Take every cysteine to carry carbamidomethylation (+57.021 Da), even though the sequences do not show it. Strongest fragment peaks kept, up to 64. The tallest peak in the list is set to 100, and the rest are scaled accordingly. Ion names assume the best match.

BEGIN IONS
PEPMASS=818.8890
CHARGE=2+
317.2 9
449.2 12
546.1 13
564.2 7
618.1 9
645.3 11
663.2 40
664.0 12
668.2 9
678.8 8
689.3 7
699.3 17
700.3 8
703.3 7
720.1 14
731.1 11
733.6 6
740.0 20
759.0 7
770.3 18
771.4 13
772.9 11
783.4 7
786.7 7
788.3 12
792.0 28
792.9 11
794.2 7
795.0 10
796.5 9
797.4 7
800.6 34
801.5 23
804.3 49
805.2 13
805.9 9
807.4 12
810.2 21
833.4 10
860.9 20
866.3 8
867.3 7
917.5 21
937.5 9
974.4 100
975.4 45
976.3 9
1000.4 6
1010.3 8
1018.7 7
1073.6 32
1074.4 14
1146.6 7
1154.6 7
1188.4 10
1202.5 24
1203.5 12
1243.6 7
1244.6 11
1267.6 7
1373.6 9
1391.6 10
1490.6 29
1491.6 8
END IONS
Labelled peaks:
| m/z | ion |
|---|---|
| 317.2 | y3 +AVK |
| 689.3 | y6 +NEE |
| 804.3 | y7 +D |
| 917.5 | y8 +L |
| 974.4 | y9 +G |
| 1073.6 | y10 +V |
| 1202.5 | y11 +E |
| 740.0 | y13++ +FE |
| 564.2 | b5 |
| 663.2 | b6 +V |
| 720.1 | b7 +G |
| 833.4 | b8 +L |
| 1391.6 | b13 |
| 1490.6 | b14 +V |
| 546.1 | b5-H2O |
| 645.3 | b6-H2O |
| 703.3 | b7-NH3 |
| 1373.6 | b13-H2O |
| 810.2 | parent-H2O++ |
| 664.0 | b6 iso1 |
| 805.2 | y7 iso1 |
| 975.4 | y9 iso1 |
| 1074.4 | y10 iso1 |
| 1203.5 | y11 iso1 |
| 1491.6 | b14 iso1 |
Peptide call: SAFEEVGLDNEEAVK
Confidence in the match: 0.99
Modifications: none; Molecular formula: C70H109N17O28; Mass error: +0.4 ppm; Cleavages seen: 10 of 14; Protein match: oligopeptidase A (KP509_12G069900, A0A8T2TK49); Position in protein: 749-763; Peptide ends: one end was not made by the enzyme; Order not shown by the fragments: S1-A2, F3-E4, N10-E12

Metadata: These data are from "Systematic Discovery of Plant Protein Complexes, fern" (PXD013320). Source organism: Ceratopteris richardii. Recorded for this sample: run type: fraction series; material: frond extract; extract: native extract, size exclusion chromatography. The digest was prepared with trypsin. MS instrument: Orbitrap Fusion. Low-resolution MS/MS; allow 0.5 m/z on fragment masses.